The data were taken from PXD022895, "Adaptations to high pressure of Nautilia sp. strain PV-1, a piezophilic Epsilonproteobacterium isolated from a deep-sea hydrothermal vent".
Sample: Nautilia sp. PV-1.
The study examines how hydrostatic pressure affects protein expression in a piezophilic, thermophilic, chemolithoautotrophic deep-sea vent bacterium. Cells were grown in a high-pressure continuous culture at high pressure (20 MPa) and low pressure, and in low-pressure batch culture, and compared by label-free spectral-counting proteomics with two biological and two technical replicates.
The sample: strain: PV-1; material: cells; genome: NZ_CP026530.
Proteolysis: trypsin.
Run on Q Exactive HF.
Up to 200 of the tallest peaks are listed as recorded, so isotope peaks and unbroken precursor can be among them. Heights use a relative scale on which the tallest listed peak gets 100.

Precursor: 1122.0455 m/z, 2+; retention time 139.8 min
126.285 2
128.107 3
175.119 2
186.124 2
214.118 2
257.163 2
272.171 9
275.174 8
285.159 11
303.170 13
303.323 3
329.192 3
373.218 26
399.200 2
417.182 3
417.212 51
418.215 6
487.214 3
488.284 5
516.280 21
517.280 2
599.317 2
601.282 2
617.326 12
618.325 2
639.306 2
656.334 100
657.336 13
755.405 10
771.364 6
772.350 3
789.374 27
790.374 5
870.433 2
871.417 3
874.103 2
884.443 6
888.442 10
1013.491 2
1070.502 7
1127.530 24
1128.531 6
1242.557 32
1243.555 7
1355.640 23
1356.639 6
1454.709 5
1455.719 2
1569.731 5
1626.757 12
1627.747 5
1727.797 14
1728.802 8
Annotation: 175.12 is y1 +R, 272.17 is y2 +P, 373.22 is y3 +T, 656.33 is y6 +PAD, 755.41 is y7 +V, 884.44 is y8 +E, 1013.49 is y9 +E, 1070.50 is y10 +G, 1127.53 is y11 +G, 1242.56 is y12 +D, 1355.64 is y13 +I, 1454.71 is y14 +V, 1569.73 is y15 +D, 1626.76 is y16 +G, 1727.80 is y17 +T, 303.17 is b2 +[Acetyl]-IF, 417.21 is b3 +N, 516.28 is b4 +V, 617.33 is b5 +T, 789.37 is b7 +GD, 888.44 is b8 +V, 639.31 is y6-NH3, 285.16 is b2-H2O, 399.20 is b3-H2O, 599.32 is b5-H2O, 771.36 is b7-H2O, 772.35 is b7-NH3, 870.43 is b8-H2O, 871.42 is b8-NH3, 128.11 is a1, 275.17 is a2, 488.28 is a4, 186.12 is int NV-CO, 214.12 is int NV, 418.22 is b3 M+1, 517.28 is b4 M+1, 618.33 is b5 M+1, 657.34 is y6 M+1, 790.37 is b7 M+1, 1128.53 is y11 M+1, 1243.56 is y12 M+1, 1356.64 is y13 M+1, 1455.72 is y14 M+1, 1627.75 is y16 M+1, 1728.80 is y17 M+1
Shortlist:
1. [Acetyl]-IFNVTGDVIDGGEEVPADTPR (prob. 0.55)
Observed mass: 2242.076 Da